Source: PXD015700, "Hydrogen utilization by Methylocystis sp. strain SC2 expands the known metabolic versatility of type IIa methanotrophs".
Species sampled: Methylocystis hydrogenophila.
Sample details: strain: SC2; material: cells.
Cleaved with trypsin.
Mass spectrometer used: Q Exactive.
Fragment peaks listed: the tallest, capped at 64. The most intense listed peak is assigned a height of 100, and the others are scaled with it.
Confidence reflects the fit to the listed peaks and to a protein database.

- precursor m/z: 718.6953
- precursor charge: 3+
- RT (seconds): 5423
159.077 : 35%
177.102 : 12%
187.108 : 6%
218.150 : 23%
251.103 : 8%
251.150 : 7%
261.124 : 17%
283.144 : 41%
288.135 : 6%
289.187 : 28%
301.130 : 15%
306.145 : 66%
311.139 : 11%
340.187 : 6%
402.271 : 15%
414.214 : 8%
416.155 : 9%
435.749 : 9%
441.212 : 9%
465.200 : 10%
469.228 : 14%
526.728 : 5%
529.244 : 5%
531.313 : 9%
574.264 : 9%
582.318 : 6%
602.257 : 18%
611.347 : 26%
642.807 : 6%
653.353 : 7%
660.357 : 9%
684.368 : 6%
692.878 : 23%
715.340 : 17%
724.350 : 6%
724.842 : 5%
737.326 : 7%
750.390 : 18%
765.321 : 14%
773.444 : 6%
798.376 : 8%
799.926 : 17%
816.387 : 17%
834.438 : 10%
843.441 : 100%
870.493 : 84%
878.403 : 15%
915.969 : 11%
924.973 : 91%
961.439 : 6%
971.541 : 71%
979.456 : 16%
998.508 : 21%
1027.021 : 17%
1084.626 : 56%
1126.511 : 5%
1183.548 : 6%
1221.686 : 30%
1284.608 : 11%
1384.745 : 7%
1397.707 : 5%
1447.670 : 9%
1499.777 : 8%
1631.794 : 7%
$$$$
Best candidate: TGFYSVDYHLTPLEQ(deam)IAAK
Chance of being right: 0.99
Theoretical neutral mass: 2153.0681 Da
Bonds covered: 17 of 18
Protein: Pyrophosphate--fructose 6-phosphate 1-phosphotransferase (pfp, A0A9W6GS06)
Protein positions: 339-357
Residues whose order the peaks leave open: A18-K19
Annotated peaks: y_15^2+ (843.441), y_16^2+ (924.973), y_8 (870.493), y_9 (971.541), b_3 (306.145), y_10 (1084.626), int(FY-CO) (283.144), b_2 (159.077), y_11 (1221.686), y_3 (289.187), y_11^2+ (611.347), y_12^2+ (692.878), y_2 (218.150), y_17^2+ (998.508), y_13^2+ (750.390), y_18^2+ (1027.021), y_14^2+ (799.926), y_4 (402.271), int(YH) (301.130), int(PLEQ(deam)) (469.228), y_16-H2O^2+ (915.969), int(FY) (311.139), int(YSVD) (465.200), y_15-H2O^2+ (834.438), y_8^2+ (435.749), y_5 (531.313), y_6 (660.357), int(DYH) (416.155), int(YS) (251.103), y_13 (1499.777), int(YHL) (414.214), y_12 (1384.745), int(PLEQ(deam)IA) (653.353), int(HL) (251.150), b_3-H2O (288.135), y_7 (773.444), b_10 (1183.548), y_12-NH3^2+ (684.368), int(PLE) (340.187), int(PLEQ(deam)I) (582.318), int(SV) (187.108), b_9-H2O^2+ (526.728), int(DYHL) (529.244)